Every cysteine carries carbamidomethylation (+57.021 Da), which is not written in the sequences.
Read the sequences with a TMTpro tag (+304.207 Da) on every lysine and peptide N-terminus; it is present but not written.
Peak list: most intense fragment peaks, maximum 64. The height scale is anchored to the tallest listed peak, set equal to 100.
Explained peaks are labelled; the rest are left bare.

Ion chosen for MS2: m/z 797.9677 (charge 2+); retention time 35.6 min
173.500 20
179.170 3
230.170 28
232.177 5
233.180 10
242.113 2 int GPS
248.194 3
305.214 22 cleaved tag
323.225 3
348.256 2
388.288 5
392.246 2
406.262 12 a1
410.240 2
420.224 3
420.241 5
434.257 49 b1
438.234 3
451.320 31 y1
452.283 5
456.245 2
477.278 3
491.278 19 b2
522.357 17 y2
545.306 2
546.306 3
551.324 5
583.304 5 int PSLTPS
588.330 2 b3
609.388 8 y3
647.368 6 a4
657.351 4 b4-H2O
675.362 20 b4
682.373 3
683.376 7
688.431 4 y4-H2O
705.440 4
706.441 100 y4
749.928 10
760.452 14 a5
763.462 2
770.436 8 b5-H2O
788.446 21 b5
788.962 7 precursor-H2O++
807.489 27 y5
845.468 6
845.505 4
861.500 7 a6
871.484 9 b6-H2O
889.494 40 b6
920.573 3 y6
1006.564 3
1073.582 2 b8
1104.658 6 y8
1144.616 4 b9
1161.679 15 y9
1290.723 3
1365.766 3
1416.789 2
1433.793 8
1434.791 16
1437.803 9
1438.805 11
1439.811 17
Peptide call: EGPSLTPSAK
Confidence: 99%
Mass error: -0.9 ppm
Share of listed intensity explained: 68%
Residues whose order the peaks leave open: none

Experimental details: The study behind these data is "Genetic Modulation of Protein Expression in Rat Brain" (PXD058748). The sample material stems from Rattus norvegicus. Conditions of this sample: material: whole brain. The peptides result from digestion with trypsin. MS2 spectra: HCD, acquired on Orbitrap Fusion.